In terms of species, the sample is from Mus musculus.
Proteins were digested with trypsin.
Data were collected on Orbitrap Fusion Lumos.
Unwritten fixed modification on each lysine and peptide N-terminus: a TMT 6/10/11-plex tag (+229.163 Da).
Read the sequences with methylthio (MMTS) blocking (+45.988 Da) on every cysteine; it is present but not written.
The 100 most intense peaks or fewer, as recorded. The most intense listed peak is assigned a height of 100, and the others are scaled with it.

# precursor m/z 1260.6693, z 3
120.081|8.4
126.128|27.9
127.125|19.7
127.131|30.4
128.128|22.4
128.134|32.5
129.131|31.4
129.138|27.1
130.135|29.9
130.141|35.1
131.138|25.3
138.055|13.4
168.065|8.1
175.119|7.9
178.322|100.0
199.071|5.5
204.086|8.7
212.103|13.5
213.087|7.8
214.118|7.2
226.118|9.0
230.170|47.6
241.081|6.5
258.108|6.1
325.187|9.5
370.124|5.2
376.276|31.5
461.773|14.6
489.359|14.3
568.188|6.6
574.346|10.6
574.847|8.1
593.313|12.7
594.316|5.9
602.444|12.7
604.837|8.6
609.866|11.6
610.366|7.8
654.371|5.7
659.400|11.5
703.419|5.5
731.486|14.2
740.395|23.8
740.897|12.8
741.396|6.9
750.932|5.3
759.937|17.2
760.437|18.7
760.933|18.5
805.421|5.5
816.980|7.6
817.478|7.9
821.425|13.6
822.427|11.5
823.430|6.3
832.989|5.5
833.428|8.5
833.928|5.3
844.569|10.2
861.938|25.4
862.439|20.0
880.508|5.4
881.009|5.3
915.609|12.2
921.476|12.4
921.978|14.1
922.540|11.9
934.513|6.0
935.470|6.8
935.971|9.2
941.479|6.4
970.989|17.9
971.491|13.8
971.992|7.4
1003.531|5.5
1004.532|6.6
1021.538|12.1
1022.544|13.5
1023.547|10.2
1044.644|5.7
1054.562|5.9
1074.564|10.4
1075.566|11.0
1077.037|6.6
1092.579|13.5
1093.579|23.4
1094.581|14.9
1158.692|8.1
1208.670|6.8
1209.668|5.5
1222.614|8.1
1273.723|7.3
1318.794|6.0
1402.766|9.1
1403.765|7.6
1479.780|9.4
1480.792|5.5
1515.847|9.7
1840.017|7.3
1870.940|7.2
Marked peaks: 376.276 [y1]; 489.359 [y2]; 602.444 [y3]; 731.486 [y4]; 844.569 [y5]; 915.609 [y6]; 1044.644 [y7]; 1158.692 [y8]; 1273.723 [y9]; 1402.766 [y10]; 1515.847 [y11]; 1840.017 [y14]; 922.540 [b4]; 461.773 [b4++]; 1208.670 [b7]; 604.837 [b7++]; 654.371 [b8++]; 1479.780 [b10]; 740.395 [b10++]; 833.428 [b12++]; 861.938 [b13++]; 935.470 [b14++]; 970.989 [b15++]; 325.187 [int. PNI]; 120.081 [F immonium]; 230.170 [cleaved tag]; 126.128 [reporter ion]; 127.125 [reporter ion]; 127.131 [reporter ion]; 128.128 [reporter ion]; 128.134 [reporter ion]; 129.131 [reporter ion]; 129.138 [reporter ion]; 130.135 [reporter ion]; 130.141 [reporter ion]; 131.138 [reporter ion]; 740.897 [b10++ iso1]; 741.396 [b10++ iso2]; 833.928 [b12++ iso1]; 862.439 [b13++ iso1]; 935.971 [b14++ iso1]; 971.491 [b15++ iso1]; 971.992 [b15++ iso2]; 1209.668 [b7 iso1]; 1403.765 [y10 iso1]; 1480.792 [b10 iso1]
Top candidate: YGKDATNVGDEGGFAPNILEN(+0.98)NEALELLK
P(correct): 0.95
Modified residues: deamidation on N21 | Calculated monoisotopic mass: 3778.9874 Da | Precursor error: -0.3 ppm | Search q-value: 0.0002 | Taxon: Mus musculus